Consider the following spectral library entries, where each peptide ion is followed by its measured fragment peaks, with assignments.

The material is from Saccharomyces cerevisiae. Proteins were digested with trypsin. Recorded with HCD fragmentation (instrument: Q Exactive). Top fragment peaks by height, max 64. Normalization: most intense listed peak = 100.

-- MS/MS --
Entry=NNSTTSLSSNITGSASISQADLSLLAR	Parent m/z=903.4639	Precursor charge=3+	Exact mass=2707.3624
201.122 [5.2] int(SL)
216.097 [5.5] int(SQ)
228.096 [11.8]
229.093 [22.8] b2
246.155 [19.6] y2
287.133 [4.5] int(SQA)
316.121 [4.7] b3
359.237 [7.3] y3
472.323 [11.4] y4
559.353 [21.4] y5
576.723 [4.0]
587.238 [4.4] b6-H2O
672.438 [18.5] y6
683.305 [4.0]
700.321 [6.2] b7-H2O
701.306 [4.6] b7-NH3
718.329 [5.8] b7
786.396 [4.1]
787.464 [38.5] y7
805.367 [7.5] b8
831.402 [4.4]
858.501 [47.7] y8
859.490 [15.3]
986.557 [28.9] y9
988.423 [4.9] b10-H2O
1073.594 [100.0] y10
1104.544 [4.4]
1119.521 [5.4] b11
1168.019 [4.4]
1186.669 [17.6] y11
1273.723 [25.3] y12
1274.709 [15.7]
1488.799 [6.4] y15
1504.676 [6.1] b16-H2O
1589.836 [7.2] y16
ID confidence: near certain

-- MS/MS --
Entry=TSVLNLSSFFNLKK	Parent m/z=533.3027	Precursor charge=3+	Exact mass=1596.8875
116.071 [12.9]
120.081 [51.9] imm. F
129.102 [31.6] y1-H2O
133.065 [13.9]
133.086 [24.3]
147.112 [26.9] y1
159.112 [14.0]
161.092 [67.7] a2
183.112 [28.2]
185.165 [31.9]
187.107 [9.7]
189.086 [62.7] b2
200.139 [50.0]
201.123 [10.0]
211.106 [10.4]
213.158 [9.5]
225.042 [27.6]
228.134 [100.0]
239.094 [47.1]
255.016 [36.3]
270.144 [14.2] b3-H2O
272.173 [8.0]
275.207 [11.3] y2
278.289 [12.1]
278.319 [9.5]
278.361 [7.6]
299.061 [14.9]
327.200 [16.1] int(VLN)
341.215 [9.3] int(LNL)
351.051 [29.5]
369.064 [60.8]
385.254 [12.8]
387.072 [32.4]
444.903 [7.4]
498.340 [13.2]
515.116 [23.5]
611.422 [28.6]
649.401 [15.3] y5
656.383 [8.0]
726.449 [40.6]
767.392 [9.7]
771.191 [9.7]
796.464 [9.7] y6
839.534 [42.0]
883.502 [38.4] y7
953.573 [9.8]
970.538 [52.4] y8
1083.630 [9.5]
1197.660 [15.1] y10
ID confidence: near certain